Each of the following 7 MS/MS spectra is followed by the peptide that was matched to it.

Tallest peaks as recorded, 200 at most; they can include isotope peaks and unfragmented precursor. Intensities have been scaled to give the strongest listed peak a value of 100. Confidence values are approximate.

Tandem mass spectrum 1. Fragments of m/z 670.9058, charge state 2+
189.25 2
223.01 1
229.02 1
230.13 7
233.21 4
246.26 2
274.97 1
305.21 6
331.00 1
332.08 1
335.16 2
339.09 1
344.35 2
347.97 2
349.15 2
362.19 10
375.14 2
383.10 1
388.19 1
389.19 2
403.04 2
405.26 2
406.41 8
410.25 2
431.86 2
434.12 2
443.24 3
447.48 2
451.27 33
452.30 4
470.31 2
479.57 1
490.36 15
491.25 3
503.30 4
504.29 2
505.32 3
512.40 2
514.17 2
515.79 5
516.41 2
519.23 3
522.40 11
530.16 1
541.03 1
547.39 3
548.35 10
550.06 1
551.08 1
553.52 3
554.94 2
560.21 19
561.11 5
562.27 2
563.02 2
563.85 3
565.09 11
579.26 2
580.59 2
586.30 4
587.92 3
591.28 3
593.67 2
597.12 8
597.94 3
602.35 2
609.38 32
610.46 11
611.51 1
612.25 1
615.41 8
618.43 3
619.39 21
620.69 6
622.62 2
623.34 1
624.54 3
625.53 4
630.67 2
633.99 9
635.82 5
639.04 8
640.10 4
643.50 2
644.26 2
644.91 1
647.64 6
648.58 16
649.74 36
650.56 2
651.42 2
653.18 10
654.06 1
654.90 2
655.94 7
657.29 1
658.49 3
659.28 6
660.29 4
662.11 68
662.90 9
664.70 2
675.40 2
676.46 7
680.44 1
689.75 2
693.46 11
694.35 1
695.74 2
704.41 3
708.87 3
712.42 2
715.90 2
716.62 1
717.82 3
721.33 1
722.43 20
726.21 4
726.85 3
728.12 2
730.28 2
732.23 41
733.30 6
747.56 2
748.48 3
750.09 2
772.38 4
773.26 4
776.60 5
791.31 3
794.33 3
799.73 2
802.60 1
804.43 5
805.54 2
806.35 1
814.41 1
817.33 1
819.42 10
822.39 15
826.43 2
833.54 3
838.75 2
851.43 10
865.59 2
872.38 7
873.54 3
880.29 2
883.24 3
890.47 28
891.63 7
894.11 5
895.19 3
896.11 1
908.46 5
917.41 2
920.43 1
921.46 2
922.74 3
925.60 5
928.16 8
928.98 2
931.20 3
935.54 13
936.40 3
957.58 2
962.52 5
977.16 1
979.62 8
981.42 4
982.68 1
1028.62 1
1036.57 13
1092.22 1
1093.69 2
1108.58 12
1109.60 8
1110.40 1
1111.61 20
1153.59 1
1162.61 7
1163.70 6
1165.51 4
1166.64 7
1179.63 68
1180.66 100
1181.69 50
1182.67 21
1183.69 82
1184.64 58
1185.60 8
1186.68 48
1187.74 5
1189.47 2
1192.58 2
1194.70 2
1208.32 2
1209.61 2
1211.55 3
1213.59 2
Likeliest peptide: (tmtpro)-GQEISAK(tmtpro) (99%)
Modifications: a TMTpro tag on the N-terminus and a TMTpro tag on K7 | Elemental formula: C46[13C]14H103N11[15N]4O18 | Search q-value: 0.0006 | Protein: Starch-binding domain-containing protein 1 (STBD1, O95210) | Organism: Homo sapiens
Explained peaks: y1 = 451.27, y2 = 522.40, y3 = 609.38, y4 = 722.43, y5 = 851.43, y6 = 979.62, b1 = 362.19, b2 = 490.36, b3 = 619.39, b5 = 819.42, b6 = 890.47, y2-NH3 = 505.32, y5-H2O = 833.54, y6-NH3 = 962.52, precursor-H2O(2+) = 662.11, y1 13C = 452.30, b2 13C = 491.25, y3 13C = 610.46, b6 13C = 891.63

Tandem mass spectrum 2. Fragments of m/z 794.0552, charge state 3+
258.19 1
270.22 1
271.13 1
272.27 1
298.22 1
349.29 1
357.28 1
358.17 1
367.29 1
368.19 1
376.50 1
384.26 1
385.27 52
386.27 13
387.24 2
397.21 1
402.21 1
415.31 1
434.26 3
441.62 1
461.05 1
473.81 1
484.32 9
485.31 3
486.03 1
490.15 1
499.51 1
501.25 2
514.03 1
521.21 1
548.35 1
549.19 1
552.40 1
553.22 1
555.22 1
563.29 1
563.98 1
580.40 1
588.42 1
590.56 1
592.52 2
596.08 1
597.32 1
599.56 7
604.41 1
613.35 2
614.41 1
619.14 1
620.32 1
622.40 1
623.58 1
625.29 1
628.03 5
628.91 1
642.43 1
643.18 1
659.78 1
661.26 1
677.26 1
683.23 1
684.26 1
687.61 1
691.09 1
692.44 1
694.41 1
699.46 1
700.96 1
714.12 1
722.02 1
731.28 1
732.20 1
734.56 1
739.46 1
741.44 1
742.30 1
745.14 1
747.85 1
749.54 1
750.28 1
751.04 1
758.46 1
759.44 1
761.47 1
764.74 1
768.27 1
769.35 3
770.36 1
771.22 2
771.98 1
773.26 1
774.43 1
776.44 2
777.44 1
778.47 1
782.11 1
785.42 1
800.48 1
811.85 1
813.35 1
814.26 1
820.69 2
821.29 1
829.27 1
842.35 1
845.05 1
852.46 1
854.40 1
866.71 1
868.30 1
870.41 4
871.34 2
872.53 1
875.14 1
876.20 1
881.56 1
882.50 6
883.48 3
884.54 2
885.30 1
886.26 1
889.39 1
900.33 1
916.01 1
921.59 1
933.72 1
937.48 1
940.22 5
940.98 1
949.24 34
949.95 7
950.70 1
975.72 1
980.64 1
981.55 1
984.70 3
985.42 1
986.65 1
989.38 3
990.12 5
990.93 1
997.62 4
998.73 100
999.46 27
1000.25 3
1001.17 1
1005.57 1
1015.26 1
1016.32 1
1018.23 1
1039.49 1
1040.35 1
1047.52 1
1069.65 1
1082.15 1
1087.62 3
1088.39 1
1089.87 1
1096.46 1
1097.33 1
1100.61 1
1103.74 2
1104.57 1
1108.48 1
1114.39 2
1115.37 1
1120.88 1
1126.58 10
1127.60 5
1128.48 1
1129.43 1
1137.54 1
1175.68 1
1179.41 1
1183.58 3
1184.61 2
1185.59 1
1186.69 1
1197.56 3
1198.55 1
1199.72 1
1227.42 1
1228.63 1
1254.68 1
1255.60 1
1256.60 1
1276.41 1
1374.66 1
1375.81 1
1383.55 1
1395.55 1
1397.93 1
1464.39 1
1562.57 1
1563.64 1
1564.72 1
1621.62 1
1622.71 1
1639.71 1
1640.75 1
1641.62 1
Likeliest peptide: (tmtpro)-ESTFLDEGPDDEQEVPLR (99%)
Modifications: a TMTpro tag on the N-terminus | Elemental formula: C96[13C]7H159N23[15N]2O39 | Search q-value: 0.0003 | Protein: Microtubule-associated protein 1A (MAP1A, P78559) | Organism: Homo sapiens
Explained peaks: y3 = 385.27, y4 = 484.32, y7 = 870.41, y10 = 1197.56, y10(2+) = 599.56, y11(2+) = 628.03, b1 = 434.26, b4 = 769.35, b5 = 882.50, b6 = 997.62, b7 = 1126.58, b8 = 1183.58, b14(2+) = 949.24, b15(2+) = 998.73, b17(2+) = 1103.74, b15-H2O(2+) = 989.38, y3 13C = 386.27, y4 13C = 485.31, b4 13C = 770.36, y7 13C = 871.34, b5 13C = 883.48, b7 13C = 1127.60, b8 13C = 1184.61, y10 13C = 1198.55

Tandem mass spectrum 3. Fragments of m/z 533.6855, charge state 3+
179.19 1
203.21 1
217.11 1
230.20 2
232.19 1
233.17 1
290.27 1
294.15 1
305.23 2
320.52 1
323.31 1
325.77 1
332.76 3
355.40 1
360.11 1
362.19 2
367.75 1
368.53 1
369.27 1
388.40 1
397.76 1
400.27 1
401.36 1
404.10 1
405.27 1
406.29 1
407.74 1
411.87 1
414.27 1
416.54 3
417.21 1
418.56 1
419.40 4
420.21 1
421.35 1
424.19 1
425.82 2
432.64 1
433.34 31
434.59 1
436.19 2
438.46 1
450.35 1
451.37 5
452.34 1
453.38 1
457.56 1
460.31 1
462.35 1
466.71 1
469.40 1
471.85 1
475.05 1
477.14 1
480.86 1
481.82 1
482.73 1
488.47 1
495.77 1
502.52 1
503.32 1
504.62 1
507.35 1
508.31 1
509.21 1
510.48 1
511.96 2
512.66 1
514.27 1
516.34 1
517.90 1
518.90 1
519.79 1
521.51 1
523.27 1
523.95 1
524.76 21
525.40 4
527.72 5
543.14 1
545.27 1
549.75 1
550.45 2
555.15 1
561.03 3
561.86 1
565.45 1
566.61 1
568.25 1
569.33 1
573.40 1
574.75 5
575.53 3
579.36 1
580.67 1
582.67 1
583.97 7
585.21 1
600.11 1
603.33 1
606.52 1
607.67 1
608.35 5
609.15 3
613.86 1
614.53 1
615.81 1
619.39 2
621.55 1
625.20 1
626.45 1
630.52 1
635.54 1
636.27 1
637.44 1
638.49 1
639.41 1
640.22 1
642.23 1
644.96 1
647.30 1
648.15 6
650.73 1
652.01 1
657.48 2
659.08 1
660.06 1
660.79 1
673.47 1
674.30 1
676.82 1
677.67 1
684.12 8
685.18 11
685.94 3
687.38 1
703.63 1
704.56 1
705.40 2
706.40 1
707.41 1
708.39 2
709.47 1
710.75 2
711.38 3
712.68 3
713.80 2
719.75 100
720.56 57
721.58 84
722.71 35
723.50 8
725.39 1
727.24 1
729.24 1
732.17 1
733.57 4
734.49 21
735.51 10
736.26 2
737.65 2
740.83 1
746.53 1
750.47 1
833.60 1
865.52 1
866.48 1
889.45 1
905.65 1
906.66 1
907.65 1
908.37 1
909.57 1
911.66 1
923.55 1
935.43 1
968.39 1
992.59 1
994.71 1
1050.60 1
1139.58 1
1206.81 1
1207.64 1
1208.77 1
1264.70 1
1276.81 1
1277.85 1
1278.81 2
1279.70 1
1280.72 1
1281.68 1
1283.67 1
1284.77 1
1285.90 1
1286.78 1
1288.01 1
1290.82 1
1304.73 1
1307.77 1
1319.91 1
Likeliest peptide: (tmtpro)-GAK(tmtpro)PSVK(tmtpro) (90%)
Modifications: a TMTpro tag on the N-terminus, a TMTpro tag on K3 and a TMTpro tag on K7 | Elemental formula: C54[13C]21H130N12[15N]6O18 | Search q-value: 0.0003 | Protein: Adenomatous polyposis coli protein (APC, P25054) | Organism: Homo sapiens
Explained peaks: y1 = 451.37, y4 = 734.49, y5(2+) = 583.97, b5(2+) = 525.40, precursor-H2O(3+) = 527.72, y1 13C = 452.34, y4 13C = 735.51

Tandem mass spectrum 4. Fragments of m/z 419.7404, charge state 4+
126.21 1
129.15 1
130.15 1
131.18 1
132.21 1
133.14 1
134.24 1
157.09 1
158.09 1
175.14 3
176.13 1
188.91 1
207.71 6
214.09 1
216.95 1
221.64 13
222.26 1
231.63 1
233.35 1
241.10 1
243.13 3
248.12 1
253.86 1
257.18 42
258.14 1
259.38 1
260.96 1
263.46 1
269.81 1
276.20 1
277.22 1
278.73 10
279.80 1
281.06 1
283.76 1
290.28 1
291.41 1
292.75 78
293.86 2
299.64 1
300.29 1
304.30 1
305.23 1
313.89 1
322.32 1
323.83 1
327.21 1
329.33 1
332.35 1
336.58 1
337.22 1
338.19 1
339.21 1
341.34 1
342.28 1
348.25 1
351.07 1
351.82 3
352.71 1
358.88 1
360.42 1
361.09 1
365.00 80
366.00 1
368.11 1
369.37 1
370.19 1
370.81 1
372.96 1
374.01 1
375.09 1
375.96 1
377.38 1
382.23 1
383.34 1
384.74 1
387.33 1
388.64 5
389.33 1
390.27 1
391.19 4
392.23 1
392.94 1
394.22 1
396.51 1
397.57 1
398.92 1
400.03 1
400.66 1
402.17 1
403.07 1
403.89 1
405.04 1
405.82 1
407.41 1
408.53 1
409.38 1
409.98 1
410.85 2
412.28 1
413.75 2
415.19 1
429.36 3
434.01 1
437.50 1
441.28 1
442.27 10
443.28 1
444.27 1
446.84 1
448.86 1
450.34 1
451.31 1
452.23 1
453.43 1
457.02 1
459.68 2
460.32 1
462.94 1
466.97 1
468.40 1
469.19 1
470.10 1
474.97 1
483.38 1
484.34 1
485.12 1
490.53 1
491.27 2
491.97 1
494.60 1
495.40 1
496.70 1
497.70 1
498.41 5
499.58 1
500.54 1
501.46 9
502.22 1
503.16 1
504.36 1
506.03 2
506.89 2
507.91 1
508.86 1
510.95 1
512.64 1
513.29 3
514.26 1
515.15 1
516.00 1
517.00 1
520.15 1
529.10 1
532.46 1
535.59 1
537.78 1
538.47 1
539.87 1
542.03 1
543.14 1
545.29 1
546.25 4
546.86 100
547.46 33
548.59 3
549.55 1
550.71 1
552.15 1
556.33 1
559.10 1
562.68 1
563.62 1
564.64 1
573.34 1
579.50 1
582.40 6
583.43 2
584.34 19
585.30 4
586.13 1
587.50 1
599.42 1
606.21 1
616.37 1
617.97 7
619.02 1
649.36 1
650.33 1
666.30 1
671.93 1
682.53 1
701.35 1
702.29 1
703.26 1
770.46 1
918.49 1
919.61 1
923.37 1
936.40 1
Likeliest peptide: (tmtpro)-HAAPGK(tmtpro)DTDR (99%)
Modifications: a TMTpro tag on the N-terminus and a TMTpro tag on K6 | Elemental formula: C59[13C]14H120N18[15N]4O22 | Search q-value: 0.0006 | Protein: Triple functional domain protein (TRIO, O75962) | Organism: Homo sapiens
Explained peaks: y1 = 175.14, y3 = 391.19, y6(2+) = 498.41, y7(2+) = 546.86, y7(3+) = 365.00, y8(2+) = 582.40, y8(3+) = 388.64, y9(2+) = 617.97, b1 = 442.27, b1(2+) = 221.64, b2 = 513.29, b2(2+) = 257.18, b3 = 584.34, b3(2+) = 292.75, b9(3+) = 501.46, y3 13C = 392.23, b1 13C = 443.28, b2 13C = 514.26, b3 13C = 585.30

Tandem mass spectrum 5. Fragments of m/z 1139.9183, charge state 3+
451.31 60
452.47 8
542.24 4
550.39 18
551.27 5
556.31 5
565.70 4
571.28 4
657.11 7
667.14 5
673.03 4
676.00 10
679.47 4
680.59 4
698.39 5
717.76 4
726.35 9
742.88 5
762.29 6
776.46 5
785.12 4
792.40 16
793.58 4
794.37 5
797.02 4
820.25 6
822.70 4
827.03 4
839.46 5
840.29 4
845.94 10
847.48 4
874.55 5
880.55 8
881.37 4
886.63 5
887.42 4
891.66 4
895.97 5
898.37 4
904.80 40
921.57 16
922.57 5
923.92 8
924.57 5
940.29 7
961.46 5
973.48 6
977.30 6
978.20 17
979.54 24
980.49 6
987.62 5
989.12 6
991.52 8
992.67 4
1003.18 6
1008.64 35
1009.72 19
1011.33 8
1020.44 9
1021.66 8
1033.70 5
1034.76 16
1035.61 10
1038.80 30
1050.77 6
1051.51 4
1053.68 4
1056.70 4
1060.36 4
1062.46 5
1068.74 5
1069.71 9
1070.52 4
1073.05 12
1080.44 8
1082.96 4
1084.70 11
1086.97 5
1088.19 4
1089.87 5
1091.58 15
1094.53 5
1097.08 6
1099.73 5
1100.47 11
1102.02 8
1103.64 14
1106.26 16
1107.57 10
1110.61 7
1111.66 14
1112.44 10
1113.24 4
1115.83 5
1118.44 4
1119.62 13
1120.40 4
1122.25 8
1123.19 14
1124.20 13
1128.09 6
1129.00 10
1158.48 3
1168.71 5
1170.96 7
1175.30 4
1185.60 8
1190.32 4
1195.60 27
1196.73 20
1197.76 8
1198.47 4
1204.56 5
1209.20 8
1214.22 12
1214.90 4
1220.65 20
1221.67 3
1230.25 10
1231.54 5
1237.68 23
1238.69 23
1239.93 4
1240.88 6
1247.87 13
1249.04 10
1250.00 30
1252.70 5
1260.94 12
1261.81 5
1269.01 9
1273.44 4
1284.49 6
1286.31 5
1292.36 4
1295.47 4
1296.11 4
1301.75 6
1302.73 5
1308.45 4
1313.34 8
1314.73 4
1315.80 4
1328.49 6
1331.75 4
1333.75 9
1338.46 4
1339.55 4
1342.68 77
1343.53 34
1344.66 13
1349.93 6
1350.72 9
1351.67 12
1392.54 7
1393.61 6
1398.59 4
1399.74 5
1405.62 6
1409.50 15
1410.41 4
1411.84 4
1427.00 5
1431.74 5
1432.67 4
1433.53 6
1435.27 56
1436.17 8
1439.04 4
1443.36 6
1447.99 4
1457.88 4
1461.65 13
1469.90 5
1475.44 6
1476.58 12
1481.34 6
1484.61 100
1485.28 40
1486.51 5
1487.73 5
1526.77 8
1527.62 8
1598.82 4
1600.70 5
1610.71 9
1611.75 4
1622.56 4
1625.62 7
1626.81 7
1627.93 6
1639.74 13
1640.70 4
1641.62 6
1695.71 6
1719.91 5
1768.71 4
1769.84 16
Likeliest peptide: (tmtpro)-TEDTEVTDFPSLEEGILTQSENQVK(tmtpro) (99%)
Modifications: a TMTpro tag on the N-terminus and a TMTpro tag on K25 | Elemental formula: C135[13C]14H239N31[15N]4O55 | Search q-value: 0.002 | Protein: Centrosome-associated protein ALMS1 (ALMS1, Q8TCU4) | Organism: Homo sapiens
Explained peaks: y1 = 451.31, y2 = 550.39, y4 = 792.40, y5 = 921.57, y6 = 1008.64, y8 = 1237.68, y9 = 1350.72, y9(2+) = 676.00, y16(2+) = 1038.80, b5 = 880.55, b6 = 979.54, b7 = 1080.44, b8 = 1195.60, b9 = 1342.68, b11 = 1526.77, b12 = 1639.74, b15(2+) = 978.20, b16(2+) = 1034.76, b24(2+) = 1484.61, y7-NH3 = 1119.62, y9-NH3 = 1333.75, y1 13C = 452.47, y2 13C = 551.27, y4 13C = 793.58, b5 13C = 881.37, y5 13C = 922.57, b6 13C = 980.49, y6 13C = 1009.72, b8 13C = 1196.73, y8 13C = 1238.69, b9 13C = 1343.53, b11 13C = 1527.62, b12 13C = 1640.70

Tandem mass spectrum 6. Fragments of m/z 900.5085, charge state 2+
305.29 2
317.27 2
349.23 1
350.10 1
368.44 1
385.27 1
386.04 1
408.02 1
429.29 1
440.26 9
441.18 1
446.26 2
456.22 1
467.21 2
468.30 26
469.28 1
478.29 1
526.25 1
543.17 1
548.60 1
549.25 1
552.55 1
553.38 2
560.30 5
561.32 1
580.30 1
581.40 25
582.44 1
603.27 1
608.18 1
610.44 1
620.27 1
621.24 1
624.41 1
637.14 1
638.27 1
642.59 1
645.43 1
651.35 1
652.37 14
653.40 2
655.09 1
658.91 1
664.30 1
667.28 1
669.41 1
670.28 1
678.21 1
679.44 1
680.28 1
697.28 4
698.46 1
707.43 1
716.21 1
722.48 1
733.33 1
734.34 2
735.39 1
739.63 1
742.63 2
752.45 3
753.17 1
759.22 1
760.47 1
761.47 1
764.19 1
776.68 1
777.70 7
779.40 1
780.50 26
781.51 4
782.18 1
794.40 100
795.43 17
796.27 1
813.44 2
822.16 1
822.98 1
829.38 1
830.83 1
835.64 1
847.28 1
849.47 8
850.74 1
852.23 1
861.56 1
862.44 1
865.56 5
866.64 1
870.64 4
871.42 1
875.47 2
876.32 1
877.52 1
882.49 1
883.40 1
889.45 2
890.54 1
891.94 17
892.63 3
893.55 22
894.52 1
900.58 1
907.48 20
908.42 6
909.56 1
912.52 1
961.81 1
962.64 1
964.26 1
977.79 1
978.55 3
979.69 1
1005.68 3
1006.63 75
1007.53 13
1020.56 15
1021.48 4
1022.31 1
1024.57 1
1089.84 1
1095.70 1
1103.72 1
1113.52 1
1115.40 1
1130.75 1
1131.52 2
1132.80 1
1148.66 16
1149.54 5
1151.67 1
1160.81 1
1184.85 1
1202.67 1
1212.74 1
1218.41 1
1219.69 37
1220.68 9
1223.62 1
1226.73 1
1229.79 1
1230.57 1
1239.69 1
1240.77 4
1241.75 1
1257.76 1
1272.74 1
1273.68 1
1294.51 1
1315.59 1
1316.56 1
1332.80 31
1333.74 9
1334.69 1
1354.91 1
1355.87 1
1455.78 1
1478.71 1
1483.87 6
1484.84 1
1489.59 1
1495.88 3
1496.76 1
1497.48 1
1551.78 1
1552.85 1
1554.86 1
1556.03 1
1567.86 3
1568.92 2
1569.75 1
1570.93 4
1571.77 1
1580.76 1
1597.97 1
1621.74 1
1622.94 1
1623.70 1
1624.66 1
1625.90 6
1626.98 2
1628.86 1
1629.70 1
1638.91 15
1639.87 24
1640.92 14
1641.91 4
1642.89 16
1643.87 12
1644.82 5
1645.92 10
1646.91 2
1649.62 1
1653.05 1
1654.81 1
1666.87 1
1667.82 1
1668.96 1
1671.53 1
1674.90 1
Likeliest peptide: (tmtpro)-YIAQLLPHNEAAR (99%)
Modifications: a TMTpro tag on the N-terminus | Elemental formula: C75[13C]7H131N21[15N]2O22 | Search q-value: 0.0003 | Protein: ALK tyrosine kinase receptor (ALK, Q9UM73) | Organism: Homo sapiens
Explained peaks: y4 = 446.26, y5 = 560.30, y6 = 697.28, y7 = 794.40, y8 = 907.48, y9 = 1020.56, y10 = 1148.66, y11 = 1219.69, y12 = 1332.80, b1 = 468.30, b2 = 581.40, b3 = 652.37, b4 = 780.50, b5 = 893.55, b6 = 1006.63, b8 = 1240.77, b10 = 1483.87, b12 = 1625.90, y10-NH3 = 1131.52, a1 = 440.26, a2 = 553.38, a4 = 752.45, a5 = 865.56, a6 = 978.55, b1 13C = 469.28, y5 13C = 561.32, b2 13C = 582.44, b3 13C = 653.40, y6 13C = 698.46, b4 13C = 781.51, y7 13C = 795.43, b5 13C = 894.52, y8 13C = 908.42, b6 13C = 1007.53, y9 13C = 1021.48, y10 13C = 1149.54, y11 13C = 1220.68, b8 13C = 1241.75, y12 13C = 1333.74, b10 13C = 1484.84, b12 13C = 1626.98

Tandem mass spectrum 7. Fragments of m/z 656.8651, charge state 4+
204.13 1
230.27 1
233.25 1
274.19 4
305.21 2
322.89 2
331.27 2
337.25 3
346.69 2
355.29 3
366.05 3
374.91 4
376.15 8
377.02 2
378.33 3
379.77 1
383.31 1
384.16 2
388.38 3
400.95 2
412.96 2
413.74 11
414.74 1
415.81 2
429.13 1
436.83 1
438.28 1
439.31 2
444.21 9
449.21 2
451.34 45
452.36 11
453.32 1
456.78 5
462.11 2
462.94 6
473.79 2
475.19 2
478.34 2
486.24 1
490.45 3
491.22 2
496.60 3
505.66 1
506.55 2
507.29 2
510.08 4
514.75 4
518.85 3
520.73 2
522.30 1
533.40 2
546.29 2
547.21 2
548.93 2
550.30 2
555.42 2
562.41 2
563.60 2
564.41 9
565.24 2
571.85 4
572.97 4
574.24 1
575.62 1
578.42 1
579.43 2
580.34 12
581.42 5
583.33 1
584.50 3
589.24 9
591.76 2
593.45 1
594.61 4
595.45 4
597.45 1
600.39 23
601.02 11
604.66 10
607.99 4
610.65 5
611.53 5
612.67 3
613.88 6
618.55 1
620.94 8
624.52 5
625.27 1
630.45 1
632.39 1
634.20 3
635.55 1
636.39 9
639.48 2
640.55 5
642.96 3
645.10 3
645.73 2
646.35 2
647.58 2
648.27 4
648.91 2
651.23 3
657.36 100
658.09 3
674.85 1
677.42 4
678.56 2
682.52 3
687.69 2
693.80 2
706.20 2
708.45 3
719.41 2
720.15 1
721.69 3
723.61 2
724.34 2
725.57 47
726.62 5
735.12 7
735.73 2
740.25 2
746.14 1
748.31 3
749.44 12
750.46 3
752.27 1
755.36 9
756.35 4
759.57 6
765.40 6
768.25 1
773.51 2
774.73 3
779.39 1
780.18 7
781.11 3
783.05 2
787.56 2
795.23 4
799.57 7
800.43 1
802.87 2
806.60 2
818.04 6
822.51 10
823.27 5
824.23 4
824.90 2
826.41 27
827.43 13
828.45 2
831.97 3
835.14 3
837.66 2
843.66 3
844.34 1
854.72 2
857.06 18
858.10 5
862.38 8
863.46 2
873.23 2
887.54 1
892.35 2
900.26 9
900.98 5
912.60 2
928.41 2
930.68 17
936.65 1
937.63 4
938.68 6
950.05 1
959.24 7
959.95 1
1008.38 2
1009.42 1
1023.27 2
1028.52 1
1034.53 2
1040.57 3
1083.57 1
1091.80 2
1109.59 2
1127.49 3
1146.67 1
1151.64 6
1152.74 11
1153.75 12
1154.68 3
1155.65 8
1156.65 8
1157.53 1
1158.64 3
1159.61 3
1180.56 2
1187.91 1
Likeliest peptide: (tmtpro)-STDFAPIK(tmtpro)EDFGQEK(tmtpro) (99%)
Modifications: a TMTpro tag on the N-terminus, a TMTpro tag on K8 and a TMTpro tag on K15 | Elemental formula: C100[13C]21H189N21[15N]6O36 | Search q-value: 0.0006 | Protein: Microtubule-associated protein 1B (MAP1B, P46821) | Organism: Homo sapiens
Explained peaks: y1 = 451.34, y2 = 580.34, y3 = 708.45, y4 = 765.40, y5(2+) = 456.78, y10(2+) = 900.26, y10(3+) = 600.39, b4 = 755.36, b5 = 826.41, b8(2+) = 735.12, b9(2+) = 799.57, b10(2+) = 857.06, b11(2+) = 930.68, b12(2+) = 959.24, y1 13C = 452.36, y2 13C = 581.42, b4 13C = 756.35, b5 13C = 827.43

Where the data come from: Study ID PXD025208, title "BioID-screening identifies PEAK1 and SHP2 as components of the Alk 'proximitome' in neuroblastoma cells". The analysed material came from Homo sapiens. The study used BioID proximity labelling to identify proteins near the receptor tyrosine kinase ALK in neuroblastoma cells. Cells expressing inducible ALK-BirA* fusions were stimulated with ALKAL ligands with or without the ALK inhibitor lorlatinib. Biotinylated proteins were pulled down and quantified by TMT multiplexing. Sample details: strain: neuroblastoma cell line expressing inducible ALK-BirA*; material: cells; extract: streptavidin pull-down of biotinylated proteins. The protease here was trypsin. Recorded with CID fragmentation (instrument: Orbitrap Fusion Lumos). Fragment tolerance: 0.5 m/z.